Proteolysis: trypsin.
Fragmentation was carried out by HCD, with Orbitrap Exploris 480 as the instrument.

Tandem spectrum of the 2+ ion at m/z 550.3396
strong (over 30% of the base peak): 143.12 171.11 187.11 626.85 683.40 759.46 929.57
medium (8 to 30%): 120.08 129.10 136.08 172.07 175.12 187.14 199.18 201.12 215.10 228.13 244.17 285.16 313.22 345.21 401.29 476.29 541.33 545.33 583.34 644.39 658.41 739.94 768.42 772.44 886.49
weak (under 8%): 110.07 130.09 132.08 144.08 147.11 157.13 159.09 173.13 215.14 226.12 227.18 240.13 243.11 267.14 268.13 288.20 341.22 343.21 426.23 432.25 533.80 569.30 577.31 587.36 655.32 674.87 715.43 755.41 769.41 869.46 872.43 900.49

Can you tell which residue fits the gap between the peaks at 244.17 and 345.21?
The match is threonine (T): gap 101.04, residue mass 101.05.

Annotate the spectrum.
- 147.11: y1 +K
- 244.17: y2 +P
- 345.21: y3 +T
- 432.25: y4 +S
- 545.33: y5 +L
- 658.41: y6 +I
- 759.46: y7 +T
- 929.57: y9 +GI
- 171.11: b2 +GL
- 228.13: b3 +G
- 341.22: b4 +I
- 129.10: y1-H2O
- 130.09: y1-NH3
- 143.12: a2
- 313.22: a4
- 541.33: precursor-H2O 2+
- 173.13: internal LS-CO
- 199.18: internal IL-CO
- 201.12: internal LS
- 215.14: internal IT
- 227.18: internal IL

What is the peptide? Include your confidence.
  GLGITILSTPK	0.99

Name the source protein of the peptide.
Small ribosomal subunit protein uS8 (rpsH, Q1MIC7, Rhizobium johnstonii), residues 100 to 110; the same sequence is also encoded elsewhere (other genes: 1).

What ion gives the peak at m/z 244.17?
The peak at m/z 244.17 is the ion y2, which here means the last 2 residues (PK), charge 1+.

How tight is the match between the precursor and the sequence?
Theoretical m/z 550.3397; mass error -0.2 ppm.